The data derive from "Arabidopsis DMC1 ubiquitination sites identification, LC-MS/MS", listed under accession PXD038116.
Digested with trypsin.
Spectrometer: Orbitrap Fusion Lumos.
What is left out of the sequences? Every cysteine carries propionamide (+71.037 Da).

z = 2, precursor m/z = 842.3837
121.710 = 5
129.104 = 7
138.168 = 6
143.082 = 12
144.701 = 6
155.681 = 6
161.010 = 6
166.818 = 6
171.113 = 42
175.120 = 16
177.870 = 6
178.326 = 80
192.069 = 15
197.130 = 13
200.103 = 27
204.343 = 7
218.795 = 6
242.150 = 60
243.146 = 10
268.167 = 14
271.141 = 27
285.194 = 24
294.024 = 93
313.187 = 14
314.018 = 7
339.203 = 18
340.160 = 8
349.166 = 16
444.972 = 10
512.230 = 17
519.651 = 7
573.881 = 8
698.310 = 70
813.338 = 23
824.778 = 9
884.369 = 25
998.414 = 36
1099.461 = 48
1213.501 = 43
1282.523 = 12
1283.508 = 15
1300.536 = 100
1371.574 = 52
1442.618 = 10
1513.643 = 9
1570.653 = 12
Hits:
#1 IGAAASNTNADWYCR - secure
Mods: only the fixed ones
Formula: C71H106N22O24S
Calculated monoisotopic mass: 1682.7471 Da
Precursor error: +3.4 ppm
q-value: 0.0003
Neutral mass: 1682.753 Da
Order not shown by the fragments: none
Ions assigned: y1 = 175.120, y2 = 349.166, y3 = 512.230, y4 = 698.310, y5 = 813.338, y6 = 884.369, y7 = 998.414, y8 = 1099.461, y9 = 1213.501, y10 = 1300.536, y11 = 1371.574, y12 = 1442.618, y13 = 1513.643, y14 = 1570.653, b2 = 171.113, b3 = 242.150, b4 = 313.187, y10-18 = 1282.523, y10-17 = 1283.508, a4 = 285.194, internal-AA = 143.082, internal-GAA = 200.103, internal-GAAA = 271.141